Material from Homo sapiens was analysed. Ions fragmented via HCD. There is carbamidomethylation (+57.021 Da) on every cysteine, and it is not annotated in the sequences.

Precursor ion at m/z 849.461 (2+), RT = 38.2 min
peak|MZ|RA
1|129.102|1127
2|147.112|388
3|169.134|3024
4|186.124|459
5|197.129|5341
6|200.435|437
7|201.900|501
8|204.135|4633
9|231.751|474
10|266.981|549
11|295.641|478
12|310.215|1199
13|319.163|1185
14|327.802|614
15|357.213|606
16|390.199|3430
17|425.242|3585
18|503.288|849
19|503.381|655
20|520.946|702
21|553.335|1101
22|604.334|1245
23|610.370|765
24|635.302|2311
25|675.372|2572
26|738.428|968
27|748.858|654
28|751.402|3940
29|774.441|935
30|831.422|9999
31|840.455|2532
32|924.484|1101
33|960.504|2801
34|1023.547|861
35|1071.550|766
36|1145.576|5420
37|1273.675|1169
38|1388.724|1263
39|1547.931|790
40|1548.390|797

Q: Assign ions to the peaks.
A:
y1-H2O: 129.102
y1: 147.112
a2: 169.134
y2-H2O: 186.124
b2: 197.129
y2: 204.135
b3: 310.215
y3: 319.163
int. LDK: 357.213
y4: 390.199
b4: 425.242
y5: 503.288
b5: 553.335
y6: 604.334
y7: 675.372
b7: 738.428
y15++: 751.402
y8: 774.441
parent-H2O++: 840.455
b9: 924.484
y10: 960.504
b10: 1023.547
y11-NH3: 1071.550
y12: 1145.576
y13: 1273.675
y14: 1388.724

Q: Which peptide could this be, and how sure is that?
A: {"PVLDKGQGEVATIAN(deam)GK": "confident, 99%"}

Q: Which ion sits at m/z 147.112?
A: Ion: y1. m/z: 147.112. Corresponds to the last residue (K), charge 1+.